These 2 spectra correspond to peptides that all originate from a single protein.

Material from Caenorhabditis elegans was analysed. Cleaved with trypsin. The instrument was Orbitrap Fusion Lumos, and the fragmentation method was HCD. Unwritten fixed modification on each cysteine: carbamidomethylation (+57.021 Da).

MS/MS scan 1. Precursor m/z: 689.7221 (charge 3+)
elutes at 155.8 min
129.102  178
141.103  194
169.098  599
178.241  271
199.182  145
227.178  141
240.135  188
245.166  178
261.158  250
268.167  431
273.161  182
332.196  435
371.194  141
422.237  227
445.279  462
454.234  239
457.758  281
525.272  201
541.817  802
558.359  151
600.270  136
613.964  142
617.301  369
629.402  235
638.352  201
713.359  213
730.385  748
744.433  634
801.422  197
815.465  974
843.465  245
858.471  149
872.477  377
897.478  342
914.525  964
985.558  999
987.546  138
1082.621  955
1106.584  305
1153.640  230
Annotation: 261.158: y2, 332.196: y3, 445.279: y4, 558.359: y5, 629.402: y6, 744.433: y7, 815.465: y8, 914.525: y9, 1082.621: y11, 541.817: y11^2, 227.178: b2, 617.301: b5, 730.385: b6, 843.465: b7, 985.558: b9, 1153.640: b11, 129.102: y1-18, 600.270: b5-17, 713.359: b6-17, 897.478: b8-17, 199.182: a2, 141.103: internal AP-28, 169.098: internal AP, 240.135: internal AAP, 268.167: internal PAV, 371.194: internal ADAI, 454.234: internal PAVAD, 525.272: internal PAVADA
Match: LLEM[Oxidation]NLLAAPAVADAILANK
Estimated confidence: secure

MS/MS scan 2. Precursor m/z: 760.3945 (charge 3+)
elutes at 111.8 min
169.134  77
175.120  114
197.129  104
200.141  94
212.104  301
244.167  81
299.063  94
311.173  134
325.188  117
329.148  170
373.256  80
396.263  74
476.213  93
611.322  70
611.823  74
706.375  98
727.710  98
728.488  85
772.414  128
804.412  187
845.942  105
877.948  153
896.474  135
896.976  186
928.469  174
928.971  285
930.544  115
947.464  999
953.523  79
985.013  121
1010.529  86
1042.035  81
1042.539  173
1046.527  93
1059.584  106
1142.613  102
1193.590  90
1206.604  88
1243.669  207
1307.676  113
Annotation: 175.120: y1, 373.256: y3, 728.488: y6, 930.544: y8, 1059.584: y9, 1307.676: y11, 804.412: y14^2, 877.948: y15^2, 928.469: y16^2, 985.013: y17^2, 1042.035: y18^2, 197.129: b2, 311.173: b3, 1243.669: y11-64, 772.414: y14-64^2, 845.942: y15-64^2, 896.474: y16-64^2, 169.134: a2, 325.188: internal PNI, 896.976: y16-64^2 M+1, 928.971: y16^2 M+1, 1042.539: y18^2 M+1
Match: VPNITFSNVTM[Oxidation]ESDKNIVVR
Estimated confidence: secure
Likely co-fragmented peptide: AEQFVPGVGFEADR, charge 2, m/z 761.37; its peaks: 329.148: b3, 476.213: b4, 947.464: y9, 1046.527: y10

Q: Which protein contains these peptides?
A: Probable clathrin heavy chain 1 (chc-1, P34574).